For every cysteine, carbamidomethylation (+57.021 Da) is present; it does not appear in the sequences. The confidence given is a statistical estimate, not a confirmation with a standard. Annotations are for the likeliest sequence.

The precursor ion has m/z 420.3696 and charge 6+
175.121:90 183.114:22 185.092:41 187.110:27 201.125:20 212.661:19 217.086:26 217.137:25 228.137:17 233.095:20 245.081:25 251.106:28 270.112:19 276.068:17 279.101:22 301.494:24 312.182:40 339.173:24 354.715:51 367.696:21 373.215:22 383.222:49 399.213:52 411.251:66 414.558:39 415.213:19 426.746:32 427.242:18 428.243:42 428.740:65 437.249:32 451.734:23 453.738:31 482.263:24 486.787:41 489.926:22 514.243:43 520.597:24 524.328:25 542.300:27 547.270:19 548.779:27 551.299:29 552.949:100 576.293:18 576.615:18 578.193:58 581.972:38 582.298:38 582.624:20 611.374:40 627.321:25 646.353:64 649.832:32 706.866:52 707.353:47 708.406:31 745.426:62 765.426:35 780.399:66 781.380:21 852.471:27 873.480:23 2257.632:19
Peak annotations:
- 175.121: y1
- 312.182: y2
- 399.213: y3
- 514.243: y4
- 627.321: y5
- 649.832: y11^2
- 706.866: y12^2
- 780.399: y13^2
- 520.597: y13^3
- 552.949: y14^3
- 578.193: b6
Candidates:
1. SAGSCDVPSPFNHRPGSHLDSHR, highly likely, 90%
Theoretical neutral mass: 2516.1364 Da; Precursor error: +14.9 ppm; Explained intensity: 27%; Bonds covered: 10 of 22; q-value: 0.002; Protein: Drebrin (DBN1, Q16643); Location: 304-326; Order not fixed by the main ion series: S1-D6, V7-S9, H13-H18

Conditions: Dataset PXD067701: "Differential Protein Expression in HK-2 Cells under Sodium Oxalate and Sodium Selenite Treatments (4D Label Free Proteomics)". This sample is of Homo sapiens origin. Sample conditions: strain: HK-2; material: cells. Peptides were generated by digestion with trypsin. Fragmentation: HCD; instrument: Q Exactive.